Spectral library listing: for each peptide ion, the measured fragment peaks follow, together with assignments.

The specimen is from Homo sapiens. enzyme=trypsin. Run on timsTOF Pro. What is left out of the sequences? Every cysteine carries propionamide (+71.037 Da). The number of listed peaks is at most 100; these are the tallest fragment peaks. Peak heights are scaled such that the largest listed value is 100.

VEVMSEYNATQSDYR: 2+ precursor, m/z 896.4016
202.130 <8.7>
229.121 <24.3> b2
232.121 <8.4>
328.188 <92.3> b3
330.110 <20.1>
338.185 <22.5> y2
377.053 <8.9>
379.208 <8.6>
429.181 <26.5>
431.229 <9.5> a4
444.178 <9.9>
447.184 <8.2>
447.196 <15.3>
459.230 <40.7> b4
474.126 <11.5>
506.231 <13.3>
518.133 <8.2>
526.256 <9.2>
527.252 <15.5>
529.253 <12.7>
538.688 <8.4>
540.239 <43.7> y4
540.258 <10.5>
544.280 <32.5>
546.259 <27.5> b5
576.237 <24.4>
580.214 <13.0>
588.315 <8.7>
608.266 <8.4>
611.304 <8.8>
612.272 <9.9>
626.705 <9.5>
633.179 <8.4>
656.803 <9.0>
657.290 <8.8> b6-H2O
658.288 <9.1> y11-H2O++
663.264 <10.3>
668.303 <64.2> y5
669.317 <12.4>
672.795 <8.1>
675.303 <30.9> b6
686.334 <9.9>
690.338 <56.2>
691.128 <8.8>
699.168 <10.8>
701.227 <8.8>
711.252 <9.4>
739.296 <9.0>
746.361 <12.0>
747.346 <11.5>
767.229 <11.9>
769.348 <100.0> y6
781.247 <8.7>
782.338 <36.5> y13++
802.327 <10.9>
804.316 <10.1>
812.381 <8.3>
813.820 <9.8>
823.327 <8.1>
824.340 <13.7>
832.332 <11.5>
832.821 <9.6>
832.840 <13.7>
839.367 <17.4>
840.384 <39.6> y7
841.389 <43.7>
845.442 <8.6>
846.358 <8.1>
852.336 <8.5>
853.326 <9.0>
864.420 <14.6>
864.435 <12.1>
864.869 <13.5>
866.312 <16.9>
886.311 <8.8>
886.332 <8.4>
887.390 <21.3> prec-H2O++
887.441 <10.9>
888.851 <15.7>
889.290 <8.9>
898.355 <18.3>
937.411 <10.3> y8-NH3
947.446 <12.6>
952.409 <9.6> b8
954.434 <79.5> y8
956.416 <24.7>
988.425 <12.6>
990.422 <8.6>
1023.436 <18.9> b9
1025.446 <10.1>
1117.495 <67.0> y9
1119.499 <22.5>
1125.486 <9.3>
1208.557 <8.8>
1246.535 <31.4> y10
1333.566 <60.4> y11
1334.574 <62.4> y11 13C
1464.604 <21.4> y12
1466.601 <12.6>
1554.745 <8.9>
Conf.: 99%